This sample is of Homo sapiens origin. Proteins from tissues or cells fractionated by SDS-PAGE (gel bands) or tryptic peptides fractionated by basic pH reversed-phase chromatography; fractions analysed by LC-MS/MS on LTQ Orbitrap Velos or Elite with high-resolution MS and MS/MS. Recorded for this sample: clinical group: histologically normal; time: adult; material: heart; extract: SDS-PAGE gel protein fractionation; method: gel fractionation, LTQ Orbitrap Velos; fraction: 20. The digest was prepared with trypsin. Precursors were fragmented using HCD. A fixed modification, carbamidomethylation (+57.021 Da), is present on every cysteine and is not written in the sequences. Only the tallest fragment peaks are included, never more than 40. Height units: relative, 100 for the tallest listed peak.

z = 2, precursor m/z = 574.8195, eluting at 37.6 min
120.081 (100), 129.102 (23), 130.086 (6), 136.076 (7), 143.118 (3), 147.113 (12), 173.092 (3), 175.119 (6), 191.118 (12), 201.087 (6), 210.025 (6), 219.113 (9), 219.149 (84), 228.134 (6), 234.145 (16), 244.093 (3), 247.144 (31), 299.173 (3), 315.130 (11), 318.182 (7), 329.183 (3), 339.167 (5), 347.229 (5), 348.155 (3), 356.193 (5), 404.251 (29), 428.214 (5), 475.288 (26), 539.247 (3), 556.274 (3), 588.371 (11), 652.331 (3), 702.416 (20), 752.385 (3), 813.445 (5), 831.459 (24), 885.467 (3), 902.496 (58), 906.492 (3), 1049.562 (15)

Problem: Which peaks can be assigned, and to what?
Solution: 147.113 is y1; 234.145 is y2; 347.229 is y3; 404.251 is y4; 475.288 is y5; 588.371 is y6; 702.416 is y7; 831.459 is y8; 902.496 is y9; 1049.562 is y10; 247.144 is b2; 318.182 is b3; 129.102 is y1-H2O; 130.086 is y1-NH3; 813.445 is y8-H2O; 885.467 is y9-NH3; 219.149 is a2; 173.092 is int. AE-CO; 191.118 is int. FA-CO; 201.087 is int. AE; 219.113 is int. FA; 228.134 is int. NL; 244.093 is int. EN; 299.173 is int. NLA; 315.130 is int. AEN; 329.183 is int. AGLS; 348.155 is int. FAE; 356.193 is int. NLAG; 428.214 is int. AENL; 120.081 is imm(F)

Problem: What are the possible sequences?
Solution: {"VFAENLAGLSK": "99%"}

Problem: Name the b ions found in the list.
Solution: b2 and b3.

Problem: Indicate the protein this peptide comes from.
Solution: Titin (TTN, Q8WZ42), residues 18704 to 18714.